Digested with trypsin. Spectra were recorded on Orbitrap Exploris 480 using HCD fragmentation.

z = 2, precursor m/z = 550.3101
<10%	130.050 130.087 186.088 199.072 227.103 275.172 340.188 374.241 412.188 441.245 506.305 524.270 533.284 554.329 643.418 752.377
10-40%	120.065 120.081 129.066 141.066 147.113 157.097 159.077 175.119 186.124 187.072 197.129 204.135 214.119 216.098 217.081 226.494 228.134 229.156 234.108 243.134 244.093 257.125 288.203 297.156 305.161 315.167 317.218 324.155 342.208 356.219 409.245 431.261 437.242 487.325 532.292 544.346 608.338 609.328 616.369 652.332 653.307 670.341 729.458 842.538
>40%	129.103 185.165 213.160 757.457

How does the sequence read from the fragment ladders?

Precursor: m/z 550.3101; charge: 2+; neutral mass: 1098.606 Da.

Series: y; read from: C-terminus; start: water plus a proton (19.018):
y1 147.113: +128.095 = K
y2 204.135: +57.022 = G
y3 317.218: +113.083 = L/I
y4 431.261: +114.043 = N
y5 544.346: +113.085 = L/I
y6 643.418: +99.072 = V
y7 757.457: +114.039 = N
The last y ion falls 342.16 short of MH+, which corresponds to a gap, left open

b ladder as read from the N-terminus, with a proton (1.007) as the base:
b(n) 187.072: +186.065 = a gap that fits W, or A + D, or E + G (order open)
b(n) 244.093: +57.021 = G

Given the precursor mass, the b ion at 244.093 and the y ion at 757.457 break bonds that are 99.07 apart: V

Sequence with mass gaps: [gap 186.065]GVNVLNLGK. L = Leu or Ile.

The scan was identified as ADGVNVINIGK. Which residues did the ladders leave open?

AD accounts for the 186.065 gap (calc. 186.064).
Peptide mass: 1098.603 Da (calculated).

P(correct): 99%
Peak identities: 129.103 is y1-H2O; 130.087 is y1-NH3; 147.113 is y1; 159.077 is a2; 186.124 is y2-H2O; 187.072 is b2; 204.135 is y2; 216.098 is a3; 244.093 is b3; 317.218 is y3; 431.261 is y4; 441.245 is internal-NVIN; 544.346 is y5; 643.418 is y6; 652.332 is b7-NH3; 757.457 is y7